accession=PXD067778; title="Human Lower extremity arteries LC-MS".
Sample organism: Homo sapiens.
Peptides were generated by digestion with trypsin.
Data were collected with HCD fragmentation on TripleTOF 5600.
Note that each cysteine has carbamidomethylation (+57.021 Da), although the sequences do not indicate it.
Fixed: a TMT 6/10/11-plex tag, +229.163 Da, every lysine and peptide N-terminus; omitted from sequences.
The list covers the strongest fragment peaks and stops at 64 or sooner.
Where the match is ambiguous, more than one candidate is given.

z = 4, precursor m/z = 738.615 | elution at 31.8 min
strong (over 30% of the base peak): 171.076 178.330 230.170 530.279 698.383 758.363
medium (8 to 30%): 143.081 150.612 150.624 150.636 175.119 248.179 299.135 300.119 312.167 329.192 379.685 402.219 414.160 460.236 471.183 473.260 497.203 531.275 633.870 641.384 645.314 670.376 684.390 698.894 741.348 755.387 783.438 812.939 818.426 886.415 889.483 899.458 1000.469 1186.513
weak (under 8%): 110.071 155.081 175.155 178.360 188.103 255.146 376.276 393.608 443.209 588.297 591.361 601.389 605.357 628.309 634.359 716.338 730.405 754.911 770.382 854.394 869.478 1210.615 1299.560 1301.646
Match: GDAGPAGPKGEP[+15.9949]GSP[+15.9949]GENGAP[+15.9949]GQMGPR
Estimated confidence: highly likely, 90%
Mods: oxidation on P12, oxidation on P15 and oxidation on P21
Monoisotopic mass: 2950.4245 Da
Share of listed intensity explained: 66%
Bond coverage: 18 of 26
Source protein: Collagen alpha-1(I) chain (COL1A1, P02452)
Species: Homo sapiens
Neutral mass: 2950.431 Da
Identified fragments: [(175.12, "y1"), (329.19, "y3"), (460.24, "y4"), (588.30, "y5"), (645.31, "y6"), (758.36, "y7"), (379.69, "y7++"), (886.42, "y9"), (1000.47, "y10"), (1186.51, "y12"), (1299.56, "y13"), (402.22, "b2"), (473.26, "b3"), (530.28, "b4"), (755.39, "b7"), (605.36, "b9++"), (633.87, "b10++"), (698.38, "b11++"), (754.91, "b12++"), (255.15, "y2-NH3"), (312.17, "y3-NH3"), (443.21, "y4-NH3"), (741.35, "y7-NH3"), (818.43, "b14-NH3++"), (143.08, "internal P[+15.9949]G-CO"), (155.08, "internal GP"), (171.08, "internal P[+15.9949]G"), (299.14, "internal P[+15.9949]GQ"), (300.12, "internal GEP[+15.9949]"), (414.16, "internal P[+15.9949]GEN"), (471.18, "internal P[+15.9949]GENG"), (641.38, "internal PKGE"), (230.17, "intact tag")]